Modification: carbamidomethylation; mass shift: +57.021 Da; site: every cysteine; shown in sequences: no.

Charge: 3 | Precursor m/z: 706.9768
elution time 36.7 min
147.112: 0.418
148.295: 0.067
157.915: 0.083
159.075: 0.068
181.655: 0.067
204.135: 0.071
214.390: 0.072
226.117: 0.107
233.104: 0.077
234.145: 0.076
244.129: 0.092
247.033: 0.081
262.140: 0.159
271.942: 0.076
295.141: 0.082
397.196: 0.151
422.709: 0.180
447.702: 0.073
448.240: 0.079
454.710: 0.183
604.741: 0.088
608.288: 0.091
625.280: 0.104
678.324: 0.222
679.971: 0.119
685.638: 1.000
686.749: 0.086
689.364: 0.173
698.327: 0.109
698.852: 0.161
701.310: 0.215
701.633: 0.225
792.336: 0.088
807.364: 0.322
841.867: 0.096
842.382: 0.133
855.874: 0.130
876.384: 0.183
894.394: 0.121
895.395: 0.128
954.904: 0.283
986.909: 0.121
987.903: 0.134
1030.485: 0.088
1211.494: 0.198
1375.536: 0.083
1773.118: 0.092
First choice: RYQ[Deamidated]SAAESMADDREVM[Oxidation]DK
Confidence in the match: high, 95%
Modifications: deamidation on Q3 and oxidation on M16; Elemental formula: C84H135N25O35S2; Bond coverage: 9 of 17; Neutral mass: 2117.909 Da
Interpreted peaks:
147.112 → y1
159.075 → int. SA
244.129 → y2-H2O
262.140 → y2
295.141 → b5-H2O^2+
397.196 → y6^2+
422.709 → y7-CH4SO^2+
447.702 → b8^2+
454.710 → y7^2+
604.741 → y10-NH3^2+
678.324 → b6
685.638 → precursor-CH4SO^3+
792.336 → y14^2+
807.364 → b7
855.874 → b15^2+
876.384 → b8-H2O
894.394 → b8
895.395 → b8 13C
986.909 → b17^2+
1030.485 → y9-CH4SO
1211.494 → b11

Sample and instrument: Digestion of the proteins employed trypsin. The instrument was Q Exactive Plus, and the fragmentation method was HCD.